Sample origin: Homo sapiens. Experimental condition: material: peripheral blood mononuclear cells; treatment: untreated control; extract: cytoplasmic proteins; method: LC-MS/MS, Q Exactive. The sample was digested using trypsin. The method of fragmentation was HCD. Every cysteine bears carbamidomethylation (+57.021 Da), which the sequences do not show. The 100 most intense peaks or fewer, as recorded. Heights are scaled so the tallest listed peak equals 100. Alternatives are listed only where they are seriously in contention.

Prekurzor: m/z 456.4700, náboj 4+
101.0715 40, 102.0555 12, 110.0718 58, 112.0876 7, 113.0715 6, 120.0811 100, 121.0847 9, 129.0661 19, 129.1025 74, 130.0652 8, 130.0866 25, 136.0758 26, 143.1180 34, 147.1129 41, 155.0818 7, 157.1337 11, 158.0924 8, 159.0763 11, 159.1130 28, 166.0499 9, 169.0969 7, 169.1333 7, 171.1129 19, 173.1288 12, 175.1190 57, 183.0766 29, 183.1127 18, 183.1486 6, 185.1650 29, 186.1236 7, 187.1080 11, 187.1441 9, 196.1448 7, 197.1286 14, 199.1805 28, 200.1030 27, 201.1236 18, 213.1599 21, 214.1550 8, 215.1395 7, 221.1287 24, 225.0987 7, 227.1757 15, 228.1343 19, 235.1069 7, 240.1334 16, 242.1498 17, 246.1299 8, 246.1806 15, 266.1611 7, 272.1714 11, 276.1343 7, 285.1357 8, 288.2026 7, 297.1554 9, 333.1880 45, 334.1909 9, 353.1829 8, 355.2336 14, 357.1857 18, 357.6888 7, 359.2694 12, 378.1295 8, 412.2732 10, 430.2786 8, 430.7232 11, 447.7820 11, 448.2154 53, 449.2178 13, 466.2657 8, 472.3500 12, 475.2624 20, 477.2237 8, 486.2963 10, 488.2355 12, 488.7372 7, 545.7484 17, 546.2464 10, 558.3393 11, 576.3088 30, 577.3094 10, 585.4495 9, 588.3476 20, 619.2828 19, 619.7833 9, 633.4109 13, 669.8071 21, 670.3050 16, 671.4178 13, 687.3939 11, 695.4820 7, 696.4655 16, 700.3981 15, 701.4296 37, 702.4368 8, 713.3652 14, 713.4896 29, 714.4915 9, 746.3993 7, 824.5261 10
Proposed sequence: GAVASVTFDDFHKN[+0.9840]SAR
Match probability: 90%
Modifications: deamidation on N14
Molecular formula: C79H119N23O27
Calculated monoisotopic mass: 1821.8646 Da
Mass error: -7.5 ppm
Peak labels: 101.07 a2 | 110.07 immonium H | 112.09 immonium R-NH3 | 120.08 immonium F | 121.08 immonium F 13C | 129.07 b2 | 158.09 y1-NH3 | 175.12 y1 | 228.13 b3 | 242.15 internal-AVA | 333.19 y3 | 334.19 y3 13C | 357.19 y6++ | 357.69 y6++ 13C | 378.13 internal-FDD | 430.72 y7++ | 448.22 y4 | 449.22 y4 13C | 488.24 y8++ | 488.74 y8++ 13C | 545.75 y9++ | 546.25 y9++ 13C | 576.31 y5 | 577.31 y5 13C | 619.28 y10++ | 619.78 y10++ 13C | 669.81 y11++ | 670.31 y11++ 13C | 713.37 y6